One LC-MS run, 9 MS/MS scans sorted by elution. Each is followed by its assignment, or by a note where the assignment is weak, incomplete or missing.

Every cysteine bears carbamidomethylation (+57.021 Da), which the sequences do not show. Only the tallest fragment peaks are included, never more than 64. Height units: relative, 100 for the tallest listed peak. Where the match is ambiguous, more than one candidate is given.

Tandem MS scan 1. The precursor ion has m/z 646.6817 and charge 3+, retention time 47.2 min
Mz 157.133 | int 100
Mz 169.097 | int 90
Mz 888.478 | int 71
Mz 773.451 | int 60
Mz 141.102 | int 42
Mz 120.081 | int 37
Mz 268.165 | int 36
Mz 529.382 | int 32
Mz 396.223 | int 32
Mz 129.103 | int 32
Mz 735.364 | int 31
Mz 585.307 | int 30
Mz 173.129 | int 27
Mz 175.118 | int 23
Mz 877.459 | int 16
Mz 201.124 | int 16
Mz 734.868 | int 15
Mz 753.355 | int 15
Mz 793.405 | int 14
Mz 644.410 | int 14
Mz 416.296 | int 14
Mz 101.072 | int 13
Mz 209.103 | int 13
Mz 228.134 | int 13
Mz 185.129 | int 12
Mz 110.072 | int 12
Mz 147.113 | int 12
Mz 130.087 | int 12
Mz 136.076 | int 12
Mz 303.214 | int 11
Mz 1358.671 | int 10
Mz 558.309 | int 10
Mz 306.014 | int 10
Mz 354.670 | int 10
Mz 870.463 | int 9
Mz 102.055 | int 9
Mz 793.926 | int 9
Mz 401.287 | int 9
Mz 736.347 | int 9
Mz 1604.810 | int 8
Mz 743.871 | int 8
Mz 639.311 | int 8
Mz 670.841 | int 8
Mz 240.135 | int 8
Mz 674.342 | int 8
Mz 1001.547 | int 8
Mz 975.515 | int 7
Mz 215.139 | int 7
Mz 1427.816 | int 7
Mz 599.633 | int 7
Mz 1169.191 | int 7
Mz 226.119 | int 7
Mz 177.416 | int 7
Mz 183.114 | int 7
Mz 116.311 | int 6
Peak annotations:
147.113,y1 +K
303.214,y2 +R
416.296,y3 +I
529.382,y4 +L
644.410,y5 +D
773.451,y6 +E
888.478,y7 +D
558.309,y9^2+ +NL
743.871,y12^2+ +QQN[Deamidated]
793.405,y13^2+ +V
877.459,y15^2+ +PA
585.307,y15^3+
185.129,b2 +AL
129.103,y1-H2O
130.087,y1-NH3
870.463,y7-H2O
670.841,y11-H2O^2+
734.868,y12-H2O^2+
735.364,y12-NH3^2+
157.133,a2
141.102,int PA-CO
169.097,int PA
228.134,int VQ
268.165,int PAV
396.223,int PAVQ
639.311,int PAVQQN[Deamidated]
101.072,imm Q
102.055,imm E
ID: ALPAVQQN[Deamidated]NLDEDLIRK
How sure: 0.65
Also possible: ALPAVQQ[Deamidated]NNLDEDLIRK 0.15; ALPAVQ[Deamidated]QNNLDEDLIRK 0.10; ALPAVQQNN[Deamidated]LDEDLIRK 0.05
Same sequence; the site is what is uncertain.
From protein: Ubiquitin-like modifier-activating enzyme 1 (UBA1, P22314)

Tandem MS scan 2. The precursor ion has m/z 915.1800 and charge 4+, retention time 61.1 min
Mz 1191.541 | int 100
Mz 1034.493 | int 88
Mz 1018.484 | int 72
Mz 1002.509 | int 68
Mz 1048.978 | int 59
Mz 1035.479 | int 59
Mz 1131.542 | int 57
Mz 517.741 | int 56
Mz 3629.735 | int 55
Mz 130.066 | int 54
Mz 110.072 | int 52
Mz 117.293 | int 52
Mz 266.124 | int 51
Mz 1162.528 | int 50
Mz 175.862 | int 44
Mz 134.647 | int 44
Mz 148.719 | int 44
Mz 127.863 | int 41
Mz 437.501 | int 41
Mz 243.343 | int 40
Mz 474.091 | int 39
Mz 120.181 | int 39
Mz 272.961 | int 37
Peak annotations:
1034.493,y9
517.741,y9^2+
1162.528,y10 +Q
266.124,b2 +HQ
1048.978,b15^2+
110.072,imm H
ID: HQYYNQEWTLWDRFEVQGLQPNGEEM[Oxidation]TLK as its M+2 isotope
How sure: 0.30
Also possible: HQYYNQEWTLWDRFEVQ[Deamidated]GLQPNGEEM[Oxidation]TLK as its M+1 isotope 0.10; HQYYNQEWTLWDRFEVQGLQPN[Deamidated]GEEM[Oxidation]TLK as its M+1 isotope 0.05
The 1 Da shift has two readings: isotope or deamidation.

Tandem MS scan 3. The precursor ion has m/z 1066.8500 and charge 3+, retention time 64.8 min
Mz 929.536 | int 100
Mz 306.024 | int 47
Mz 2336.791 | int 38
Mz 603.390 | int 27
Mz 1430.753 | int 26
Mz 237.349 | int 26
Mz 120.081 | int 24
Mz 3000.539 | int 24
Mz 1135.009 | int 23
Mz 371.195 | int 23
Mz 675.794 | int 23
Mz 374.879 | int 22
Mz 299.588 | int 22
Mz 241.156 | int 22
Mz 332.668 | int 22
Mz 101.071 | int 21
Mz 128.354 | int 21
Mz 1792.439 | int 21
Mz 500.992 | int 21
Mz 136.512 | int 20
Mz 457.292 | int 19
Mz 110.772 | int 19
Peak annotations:
603.390,y5
929.536,y8 +PQT
1135.009,b18^2+
101.071,imm Q
120.081,imm F
ID: ELDFWQEGWRLEHENPSDPQTPLVFK as its M+1 isotope
How sure: 0.55

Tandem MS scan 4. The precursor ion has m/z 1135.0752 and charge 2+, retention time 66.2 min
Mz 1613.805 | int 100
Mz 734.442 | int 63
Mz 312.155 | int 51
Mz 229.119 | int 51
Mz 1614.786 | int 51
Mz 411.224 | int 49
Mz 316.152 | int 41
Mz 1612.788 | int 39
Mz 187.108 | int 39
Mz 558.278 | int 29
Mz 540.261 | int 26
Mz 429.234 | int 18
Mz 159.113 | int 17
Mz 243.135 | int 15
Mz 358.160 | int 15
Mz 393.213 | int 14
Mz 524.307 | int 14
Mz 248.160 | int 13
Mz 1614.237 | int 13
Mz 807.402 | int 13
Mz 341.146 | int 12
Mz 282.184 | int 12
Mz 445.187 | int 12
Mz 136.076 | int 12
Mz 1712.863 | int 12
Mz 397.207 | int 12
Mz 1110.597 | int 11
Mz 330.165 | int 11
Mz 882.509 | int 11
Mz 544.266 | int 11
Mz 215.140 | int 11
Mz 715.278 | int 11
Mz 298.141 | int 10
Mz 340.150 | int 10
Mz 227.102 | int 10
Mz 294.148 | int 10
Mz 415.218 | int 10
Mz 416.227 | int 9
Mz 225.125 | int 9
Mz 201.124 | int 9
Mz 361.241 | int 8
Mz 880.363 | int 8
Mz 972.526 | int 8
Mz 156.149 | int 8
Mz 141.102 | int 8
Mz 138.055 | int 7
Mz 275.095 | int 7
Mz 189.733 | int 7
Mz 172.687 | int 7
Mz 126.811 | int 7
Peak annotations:
248.160,y2 +TK
361.241,y3 +L
524.307,y4 +Y
734.442,y6 +PL
1612.788,y14
243.135,b2 +EL
330.165,b3 +S
429.234,b4 +V
558.278,b5 +E
225.125,b2-H2O
312.155,b3-H2O
411.224,b4-H2O
540.261,b5-H2O
215.140,a2
298.141,int SVE-H2O
316.152,int SVE
341.146,int PEN
415.218,int SVEV
136.076,imm Y
ID: ELSVEVPENYGGNFPLYLTK
How sure: 0.90
From protein: Cadherin-16 (CDH16, O75309)

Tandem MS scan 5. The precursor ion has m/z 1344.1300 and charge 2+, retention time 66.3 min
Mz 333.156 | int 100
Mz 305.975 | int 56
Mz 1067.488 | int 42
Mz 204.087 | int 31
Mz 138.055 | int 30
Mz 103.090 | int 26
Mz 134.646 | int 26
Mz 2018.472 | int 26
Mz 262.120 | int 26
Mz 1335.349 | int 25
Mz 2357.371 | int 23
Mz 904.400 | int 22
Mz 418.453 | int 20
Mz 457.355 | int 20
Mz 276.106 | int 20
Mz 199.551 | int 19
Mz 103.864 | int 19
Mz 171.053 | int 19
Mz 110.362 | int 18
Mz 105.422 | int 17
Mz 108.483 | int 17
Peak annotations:
1067.488,y9
262.120,b2 +NF
333.156,b3 +A
ID: NFAMIGLGCGEGGEIIVTDM[Oxidation]DTIEK as its M+1 isotope
How sure: 0.60

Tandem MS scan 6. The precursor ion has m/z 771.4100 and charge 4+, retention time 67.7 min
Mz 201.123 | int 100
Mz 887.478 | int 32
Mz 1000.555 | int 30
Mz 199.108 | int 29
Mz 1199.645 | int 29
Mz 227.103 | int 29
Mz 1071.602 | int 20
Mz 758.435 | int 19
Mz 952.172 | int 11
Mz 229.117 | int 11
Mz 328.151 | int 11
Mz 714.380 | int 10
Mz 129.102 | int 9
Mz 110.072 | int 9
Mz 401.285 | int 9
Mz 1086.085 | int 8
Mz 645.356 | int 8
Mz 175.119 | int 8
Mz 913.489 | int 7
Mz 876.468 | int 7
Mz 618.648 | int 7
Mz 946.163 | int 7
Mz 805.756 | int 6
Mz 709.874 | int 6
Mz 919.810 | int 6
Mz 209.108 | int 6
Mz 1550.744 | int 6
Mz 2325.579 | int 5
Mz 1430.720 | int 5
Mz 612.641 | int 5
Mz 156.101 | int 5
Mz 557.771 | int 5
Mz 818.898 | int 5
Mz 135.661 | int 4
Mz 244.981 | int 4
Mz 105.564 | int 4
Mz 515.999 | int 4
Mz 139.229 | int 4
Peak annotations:
175.119,y1 +R
401.285,y3 +LL
645.356,y5 +ED
758.435,y6 +L
887.478,y7 +E
1000.555,y8 +I
1071.602,y9 +A
1199.645,y10 +Q
1086.085,y18^2+
919.810,y23^3+
952.172,y24^3+ +P
714.380,y24^4+
229.117,b2 +DL
201.123,a2
199.108,int PE-CO
227.103,int PE
328.151,int PET
110.072,imm H
ID: DLPETLNELHLDHN[Deamidated]KIQAIELEDLLR
How sure: 0.45
Also possible: DLPETLNELHLDHNKIQAIELEDLLR as its M+1 isotope 0.25; DLPETLN[Deamidated]ELHLDHNKIQAIELEDLLR 0.10

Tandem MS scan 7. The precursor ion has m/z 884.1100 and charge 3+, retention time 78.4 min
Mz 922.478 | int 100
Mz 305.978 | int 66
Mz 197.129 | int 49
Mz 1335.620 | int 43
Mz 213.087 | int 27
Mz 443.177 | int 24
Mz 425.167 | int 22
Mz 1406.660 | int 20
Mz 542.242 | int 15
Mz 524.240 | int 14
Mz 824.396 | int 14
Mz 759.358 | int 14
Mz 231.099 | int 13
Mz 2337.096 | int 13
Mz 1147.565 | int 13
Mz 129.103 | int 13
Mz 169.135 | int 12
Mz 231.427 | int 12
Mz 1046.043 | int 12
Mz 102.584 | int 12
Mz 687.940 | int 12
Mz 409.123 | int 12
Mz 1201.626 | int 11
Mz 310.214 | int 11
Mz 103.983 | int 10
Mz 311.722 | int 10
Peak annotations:
1147.565,y11
1335.620,y13 +GM
1406.660,y14 +A
824.396,y16^2+ +IQ
922.478,y18^2+ +PV
231.099,b2 +ET
129.103,y1-H2O
759.358,y15-NH3^2+
213.087,b2-H2O
443.177,b4-H2O
542.242,b5-H2O
ID: ETETVFVPVIQAGMEALKAAECAGK as its M+1 isotope
How sure: 0.60

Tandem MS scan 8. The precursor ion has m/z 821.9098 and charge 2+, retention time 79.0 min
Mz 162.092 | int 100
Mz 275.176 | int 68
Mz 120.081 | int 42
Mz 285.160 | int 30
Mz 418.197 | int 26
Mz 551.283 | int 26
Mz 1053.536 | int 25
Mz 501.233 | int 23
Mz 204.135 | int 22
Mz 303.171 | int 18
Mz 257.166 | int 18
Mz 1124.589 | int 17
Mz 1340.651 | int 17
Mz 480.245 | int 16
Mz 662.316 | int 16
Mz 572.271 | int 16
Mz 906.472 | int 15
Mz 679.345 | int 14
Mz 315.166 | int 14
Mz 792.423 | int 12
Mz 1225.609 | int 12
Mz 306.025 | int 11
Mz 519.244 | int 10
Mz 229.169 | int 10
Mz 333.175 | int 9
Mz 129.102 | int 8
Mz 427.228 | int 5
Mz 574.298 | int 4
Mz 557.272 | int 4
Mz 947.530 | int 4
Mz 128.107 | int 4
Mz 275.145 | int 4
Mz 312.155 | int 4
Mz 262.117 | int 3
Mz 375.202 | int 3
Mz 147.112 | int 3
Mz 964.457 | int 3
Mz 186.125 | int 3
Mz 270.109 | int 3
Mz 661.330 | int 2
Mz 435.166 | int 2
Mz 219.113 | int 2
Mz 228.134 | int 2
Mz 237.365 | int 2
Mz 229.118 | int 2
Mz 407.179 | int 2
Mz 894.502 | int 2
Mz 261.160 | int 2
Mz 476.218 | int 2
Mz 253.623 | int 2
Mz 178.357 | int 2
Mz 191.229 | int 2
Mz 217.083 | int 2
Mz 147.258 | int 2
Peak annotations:
147.112,y1 +K
204.135,y2 +G
333.175,y3 +E
480.245,y4 +F
551.283,y5 +A
679.345,y6 +Q
792.423,y7 +L
906.472,y8 +N
1053.536,y9 +F
1124.589,y10 +A
1225.609,y11 +T
1340.651,y12 +D
303.171,b2 +[Acetyl]-FL
418.197,b3 +D
519.244,b4 +T
129.102,y1-H2O
186.125,y2-H2O
315.166,y3-H2O
661.330,y6-H2O
662.316,y6-NH3
285.160,b2-H2O
501.233,b4-H2O
572.271,b5-H2O
162.092,a1
275.176,a2
217.083,int DT
219.113,int AF
228.134,int NL
229.118,int LD
262.117,int FN
375.202,int FNL
427.228,int NLQA
476.218,int QAFE
120.081,imm F
ID: [Acetyl]-FLDTAFNLQAFEGK
How sure: 0.85
From protein: 2-oxoglutarate dehydrogenase-like, mitochondrial (OGDHL, Q9ULD0)

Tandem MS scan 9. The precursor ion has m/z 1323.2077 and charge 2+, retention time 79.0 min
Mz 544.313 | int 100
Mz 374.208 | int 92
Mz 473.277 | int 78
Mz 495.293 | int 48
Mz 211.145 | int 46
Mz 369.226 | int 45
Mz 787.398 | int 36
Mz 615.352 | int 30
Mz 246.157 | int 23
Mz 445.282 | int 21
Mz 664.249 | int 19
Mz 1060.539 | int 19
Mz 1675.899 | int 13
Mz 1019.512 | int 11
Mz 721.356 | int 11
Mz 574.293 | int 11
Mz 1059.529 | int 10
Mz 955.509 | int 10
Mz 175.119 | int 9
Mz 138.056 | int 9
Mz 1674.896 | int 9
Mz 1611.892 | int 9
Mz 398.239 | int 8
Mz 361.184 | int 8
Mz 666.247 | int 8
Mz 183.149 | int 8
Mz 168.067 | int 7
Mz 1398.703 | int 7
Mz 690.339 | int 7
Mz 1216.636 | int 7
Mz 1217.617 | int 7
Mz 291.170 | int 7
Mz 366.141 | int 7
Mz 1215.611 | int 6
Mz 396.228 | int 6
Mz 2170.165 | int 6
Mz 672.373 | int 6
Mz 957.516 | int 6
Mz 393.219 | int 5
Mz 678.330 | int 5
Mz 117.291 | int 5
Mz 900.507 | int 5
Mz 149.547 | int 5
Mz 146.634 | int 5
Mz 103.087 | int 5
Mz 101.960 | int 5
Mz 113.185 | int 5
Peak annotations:
393.219,y3 +VM[Oxidation]K
721.356,y6 +AQE
1019.512,y10
1674.896,y16
211.145,b2 +[Delta:H(2)C(2)]-LA
374.208,b3 +Y
473.277,b4 +V
544.313,b5 +A
615.352,b6 +A
672.373,b7 +G
787.398,b8 +D
183.149,a2
445.282,a4
396.228,int APIN
1675.899,y16 isotope
ID: [Delta:H(2)C(2)]-LAYVAAGDLAPINAFIGGLAAQEVM[Oxidation]K
How sure: 0.40

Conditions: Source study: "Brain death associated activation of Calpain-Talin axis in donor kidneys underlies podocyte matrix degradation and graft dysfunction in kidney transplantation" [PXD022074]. In terms of species, the sample is from Homo sapiens. Conditions of this sample: run type: fraction series; material: kidney cortex biopsy, pooled; fraction: gel slice 07. Digestion enzyme: trypsin. Spectrometer: Q Exactive HF.